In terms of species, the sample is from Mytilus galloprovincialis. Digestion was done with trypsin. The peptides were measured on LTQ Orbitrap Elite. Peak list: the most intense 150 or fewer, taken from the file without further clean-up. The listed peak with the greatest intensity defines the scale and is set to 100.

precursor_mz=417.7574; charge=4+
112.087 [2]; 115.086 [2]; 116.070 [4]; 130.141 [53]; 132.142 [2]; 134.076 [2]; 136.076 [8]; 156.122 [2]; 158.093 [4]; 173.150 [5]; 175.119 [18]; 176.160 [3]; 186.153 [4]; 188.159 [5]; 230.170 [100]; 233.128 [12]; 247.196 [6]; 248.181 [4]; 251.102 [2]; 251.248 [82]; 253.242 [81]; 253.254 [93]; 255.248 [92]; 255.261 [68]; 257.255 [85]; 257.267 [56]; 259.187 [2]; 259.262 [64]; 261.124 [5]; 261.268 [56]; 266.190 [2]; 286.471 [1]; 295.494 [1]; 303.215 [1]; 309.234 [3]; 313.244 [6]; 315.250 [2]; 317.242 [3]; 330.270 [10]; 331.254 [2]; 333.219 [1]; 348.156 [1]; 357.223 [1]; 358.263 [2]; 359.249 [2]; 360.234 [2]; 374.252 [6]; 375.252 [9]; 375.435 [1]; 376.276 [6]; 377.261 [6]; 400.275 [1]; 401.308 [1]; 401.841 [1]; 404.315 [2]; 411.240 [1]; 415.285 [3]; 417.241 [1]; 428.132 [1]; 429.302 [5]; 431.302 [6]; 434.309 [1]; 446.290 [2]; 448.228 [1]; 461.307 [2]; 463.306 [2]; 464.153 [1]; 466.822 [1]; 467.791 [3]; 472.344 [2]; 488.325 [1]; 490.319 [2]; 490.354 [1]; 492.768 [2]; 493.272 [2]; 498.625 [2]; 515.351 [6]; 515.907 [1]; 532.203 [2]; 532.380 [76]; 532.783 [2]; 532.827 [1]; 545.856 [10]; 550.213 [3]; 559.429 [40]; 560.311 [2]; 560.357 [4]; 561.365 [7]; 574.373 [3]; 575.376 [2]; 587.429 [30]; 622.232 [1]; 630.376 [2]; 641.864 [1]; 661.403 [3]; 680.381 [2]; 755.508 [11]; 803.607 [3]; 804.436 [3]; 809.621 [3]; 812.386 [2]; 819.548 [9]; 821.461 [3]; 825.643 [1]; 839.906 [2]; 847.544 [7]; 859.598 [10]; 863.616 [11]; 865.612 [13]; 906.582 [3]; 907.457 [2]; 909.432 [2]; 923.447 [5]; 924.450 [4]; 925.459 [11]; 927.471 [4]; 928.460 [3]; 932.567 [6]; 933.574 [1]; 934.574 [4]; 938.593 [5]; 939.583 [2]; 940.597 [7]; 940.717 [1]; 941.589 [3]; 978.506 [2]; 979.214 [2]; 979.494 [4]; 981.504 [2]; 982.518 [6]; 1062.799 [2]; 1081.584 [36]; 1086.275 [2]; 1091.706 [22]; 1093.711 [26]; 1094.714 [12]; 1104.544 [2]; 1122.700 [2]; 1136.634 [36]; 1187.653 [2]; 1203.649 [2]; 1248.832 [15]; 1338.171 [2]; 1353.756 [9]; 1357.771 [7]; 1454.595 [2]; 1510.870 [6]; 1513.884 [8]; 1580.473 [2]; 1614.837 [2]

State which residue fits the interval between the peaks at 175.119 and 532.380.
Observed difference: 357.261. Matching residue: lysine (K) with a TMT 6/10/11-plex tag. Residue mass: 357.258.

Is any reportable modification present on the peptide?
Yes, it carries a TMT 6/10/11-plex tag on the N-terminus, a TMT 6/10/11-plex tag on K1 and a TMT 6/10/11-plex tag on K7.

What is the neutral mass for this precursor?
1667.000 Da, calculated as (m/z − 1.00728) × 4.

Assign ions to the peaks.
y1 175.12
y2 532.38
y5 821.46
y5²⁺ 411.24
y6²⁺ 492.77
y7 1081.58
b1 587.43
b3 847.54
b4 934.57
b4²⁺ 467.79
b6 1136.63
y1-NH3 158.09
y2-NH3 515.35
y3-NH3 630.38
y5-NH3 804.44
y7-NH3²⁺ 532.78
b6-NH3²⁺ 560.31
a1 559.43
a3 819.55
a4 906.58
Imm-R-NH3 112.09
Imm-Y 136.08
intact tag 230.17
reporter 130.14

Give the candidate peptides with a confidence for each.
(+229.16)-K(+229.16)PYSSDK(+229.16)R 0.95

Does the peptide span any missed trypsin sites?
Missed sites: 1, after K7.

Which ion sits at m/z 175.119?
Assignment for m/z 175.119: y1, i.e. the last residue (R), charge 1+.

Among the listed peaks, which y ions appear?
y1, y2, y5, y6 and y7.

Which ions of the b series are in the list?
b1, b3, b4 and b6.